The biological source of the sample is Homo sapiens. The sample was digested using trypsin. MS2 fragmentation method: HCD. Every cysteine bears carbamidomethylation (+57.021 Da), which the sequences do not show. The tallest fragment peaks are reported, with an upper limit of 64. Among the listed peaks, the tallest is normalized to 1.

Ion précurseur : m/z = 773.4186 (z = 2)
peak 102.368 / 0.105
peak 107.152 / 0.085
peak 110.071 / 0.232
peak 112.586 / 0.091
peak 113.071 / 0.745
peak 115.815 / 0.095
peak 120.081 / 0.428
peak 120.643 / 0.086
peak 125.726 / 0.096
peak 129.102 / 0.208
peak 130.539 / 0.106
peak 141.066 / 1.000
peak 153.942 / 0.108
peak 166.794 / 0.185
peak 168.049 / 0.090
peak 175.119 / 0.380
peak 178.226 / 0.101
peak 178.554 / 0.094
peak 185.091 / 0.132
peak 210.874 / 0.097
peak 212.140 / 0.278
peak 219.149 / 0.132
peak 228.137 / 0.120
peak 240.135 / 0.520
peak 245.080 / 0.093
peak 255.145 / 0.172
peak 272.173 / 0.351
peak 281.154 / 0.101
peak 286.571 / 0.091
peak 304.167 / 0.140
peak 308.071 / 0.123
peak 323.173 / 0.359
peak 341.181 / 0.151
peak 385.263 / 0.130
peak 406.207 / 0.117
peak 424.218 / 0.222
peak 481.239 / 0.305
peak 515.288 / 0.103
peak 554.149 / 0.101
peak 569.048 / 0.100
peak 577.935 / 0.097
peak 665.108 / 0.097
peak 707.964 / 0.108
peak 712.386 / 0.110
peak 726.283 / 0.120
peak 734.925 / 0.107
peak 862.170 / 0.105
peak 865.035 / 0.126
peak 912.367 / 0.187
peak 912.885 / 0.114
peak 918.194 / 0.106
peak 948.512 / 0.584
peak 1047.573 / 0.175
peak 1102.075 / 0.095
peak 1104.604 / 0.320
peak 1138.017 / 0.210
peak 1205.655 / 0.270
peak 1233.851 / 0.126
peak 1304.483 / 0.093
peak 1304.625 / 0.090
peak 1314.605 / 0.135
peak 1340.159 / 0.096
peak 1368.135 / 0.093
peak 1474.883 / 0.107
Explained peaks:
ion	m/z
y1+	175.119
y2+	272.173
y8+	948.512
y9+	1047.573
y10+	1104.604
y11+	1205.655
b1+	141.066
b2+	240.135
b3+	341.181
y2-NH3+	255.145
b3-H2O+	323.173
b4-H2O+	424.218
b5-H2O+	481.239
a1+	113.071
a2+	212.140
F immonium	120.081
What it could be: {"(+43.01)-PVTTGVSETVFLPR": "99%"}
Modifications: carbamylation on the N-terminus; Elemental formula: C69H112N18O22; Explained intensity: 53%; Backbone bonds with an ion: 8 of 13; Measured neutral mass: 1544.823 Da